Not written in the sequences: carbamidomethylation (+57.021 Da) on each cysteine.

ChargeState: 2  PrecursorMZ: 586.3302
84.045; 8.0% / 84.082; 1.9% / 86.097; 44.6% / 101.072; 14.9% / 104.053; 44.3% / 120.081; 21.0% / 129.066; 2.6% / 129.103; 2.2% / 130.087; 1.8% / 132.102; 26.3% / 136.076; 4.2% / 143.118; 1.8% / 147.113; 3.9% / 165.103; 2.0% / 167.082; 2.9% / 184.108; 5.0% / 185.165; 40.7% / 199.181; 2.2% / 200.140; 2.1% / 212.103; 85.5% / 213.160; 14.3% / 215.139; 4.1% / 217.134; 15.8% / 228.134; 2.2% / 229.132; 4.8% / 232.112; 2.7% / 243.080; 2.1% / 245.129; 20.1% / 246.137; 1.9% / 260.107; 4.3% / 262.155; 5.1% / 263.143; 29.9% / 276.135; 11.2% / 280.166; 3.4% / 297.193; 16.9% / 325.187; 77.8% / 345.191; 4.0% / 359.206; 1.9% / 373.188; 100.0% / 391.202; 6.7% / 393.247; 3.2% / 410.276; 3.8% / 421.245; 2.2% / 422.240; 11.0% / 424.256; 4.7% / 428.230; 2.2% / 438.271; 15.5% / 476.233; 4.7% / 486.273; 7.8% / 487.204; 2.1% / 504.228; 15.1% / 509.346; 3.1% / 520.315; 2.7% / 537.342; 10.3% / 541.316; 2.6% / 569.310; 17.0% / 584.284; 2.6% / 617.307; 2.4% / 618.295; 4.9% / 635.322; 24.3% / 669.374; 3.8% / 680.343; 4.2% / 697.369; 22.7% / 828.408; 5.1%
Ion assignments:
84.045  immonium Q-NH3
86.097  immonium L/I
101.072  immonium Q
104.053  immonium M
120.081  immonium F
132.102  y1
185.165  a2
213.160  b2
263.143  y2
325.187  internal PNI
373.188  y3-H2O
391.202  y3
422.240  internal PNIP
424.256  b4
486.273  internal IPFQ
504.228  internal PFQM
509.346  a5
520.315  b5-NH3
537.342  b5
569.310  internal PNIPF
618.295  y5-NH3
635.322  y5
697.369  internal PNIPFQ
Sequence: LVPNIPFQML (99%)
Elemental formula: C56H90N12O13S; Calculated monoisotopic mass: 1170.6471 Da; Error: -1.1 ppm; Matched intensity: 67%; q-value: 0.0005; Organism: Sordaria macrospora; Observed mass: 1170.646 Da; Peptide ends: one end was not made by the enzyme; Residues whose order the peaks leave open: L1-V2, P3-N4, P6-F7

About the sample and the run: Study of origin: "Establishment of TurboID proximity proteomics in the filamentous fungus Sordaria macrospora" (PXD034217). The sample was taken from Sordaria macrospora. Experimental condition: material: mycelium; medium: Sordaria Westergaard's medium with 50 nM biotin and 40 mg/L arginine; time: 4 days growth; treatment: biotin boost 10 µM, 30 min; extract: biotin affinity purification (Strep-Tactin). The peptides result from digestion with trypsin. Source instrument: Q Exactive HF. Where isotope peaks gave a fragment's charge, it was converted to its singly charged m/z.